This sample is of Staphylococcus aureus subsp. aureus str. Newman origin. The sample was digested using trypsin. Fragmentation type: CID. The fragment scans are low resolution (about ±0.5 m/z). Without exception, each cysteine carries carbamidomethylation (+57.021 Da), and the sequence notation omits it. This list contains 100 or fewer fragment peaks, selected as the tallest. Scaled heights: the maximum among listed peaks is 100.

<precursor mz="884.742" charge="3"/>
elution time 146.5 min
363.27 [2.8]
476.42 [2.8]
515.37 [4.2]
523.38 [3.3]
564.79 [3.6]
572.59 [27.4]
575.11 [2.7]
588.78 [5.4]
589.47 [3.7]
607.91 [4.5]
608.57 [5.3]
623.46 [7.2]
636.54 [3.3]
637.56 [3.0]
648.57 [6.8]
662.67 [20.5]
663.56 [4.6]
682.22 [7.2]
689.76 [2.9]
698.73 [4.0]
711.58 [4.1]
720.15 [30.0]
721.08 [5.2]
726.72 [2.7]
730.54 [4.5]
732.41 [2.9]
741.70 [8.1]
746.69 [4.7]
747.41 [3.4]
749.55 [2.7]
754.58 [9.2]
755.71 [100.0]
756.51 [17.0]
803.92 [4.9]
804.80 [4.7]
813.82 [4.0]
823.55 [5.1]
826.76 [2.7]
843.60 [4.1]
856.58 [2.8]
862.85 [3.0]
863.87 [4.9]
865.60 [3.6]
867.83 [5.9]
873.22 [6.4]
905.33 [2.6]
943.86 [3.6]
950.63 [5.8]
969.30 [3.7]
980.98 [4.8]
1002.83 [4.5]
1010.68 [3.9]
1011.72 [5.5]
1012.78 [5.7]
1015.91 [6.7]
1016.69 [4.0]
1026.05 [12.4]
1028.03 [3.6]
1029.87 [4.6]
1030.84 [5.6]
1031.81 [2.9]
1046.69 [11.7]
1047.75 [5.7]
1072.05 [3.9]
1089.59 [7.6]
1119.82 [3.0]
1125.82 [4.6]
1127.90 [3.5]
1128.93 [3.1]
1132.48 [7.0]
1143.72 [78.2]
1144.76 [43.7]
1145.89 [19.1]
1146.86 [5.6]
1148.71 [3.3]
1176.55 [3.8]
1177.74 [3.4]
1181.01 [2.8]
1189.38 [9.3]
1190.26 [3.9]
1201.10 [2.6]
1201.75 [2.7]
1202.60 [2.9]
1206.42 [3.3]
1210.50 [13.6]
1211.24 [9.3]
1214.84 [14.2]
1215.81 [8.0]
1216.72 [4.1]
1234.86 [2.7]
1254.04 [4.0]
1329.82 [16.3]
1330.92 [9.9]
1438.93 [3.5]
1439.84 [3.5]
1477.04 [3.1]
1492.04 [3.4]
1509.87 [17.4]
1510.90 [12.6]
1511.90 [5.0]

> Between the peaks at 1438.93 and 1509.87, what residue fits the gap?
A residue mass of 71.04, that of alanine (A), matches the observed gap of 70.94.

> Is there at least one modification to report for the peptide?
Nope.

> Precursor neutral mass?
2651.204 Da, the result of (m/z minus 1.00728) times 3.

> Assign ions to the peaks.
755.71	b13²⁺
1143.72	y9
1144.76	y9+i
720.15	b12²⁺
572.59	y9²⁺
662.67	b11²⁺
1509.87	b13
1329.82	y11
1214.84	y10
1210.50	b20²⁺
1510.90	b13+i
1046.69	y8
1330.92	y11+i
1189.38	y20²⁺
754.58	y6
1215.81	y10+i
623.46	y5
1047.75	y8+i
730.54	b6
843.60	b7
865.60	y7-H2O
1439.84	b12+i
1438.93	b12
476.42	y4

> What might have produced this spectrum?
FKDAMHLADFFDAPYEMFLESK
Confidence: 0.99

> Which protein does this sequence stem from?
Uncharacterized protein (NWMN_0365, A0A0H3K6X7), residues 49 to 70.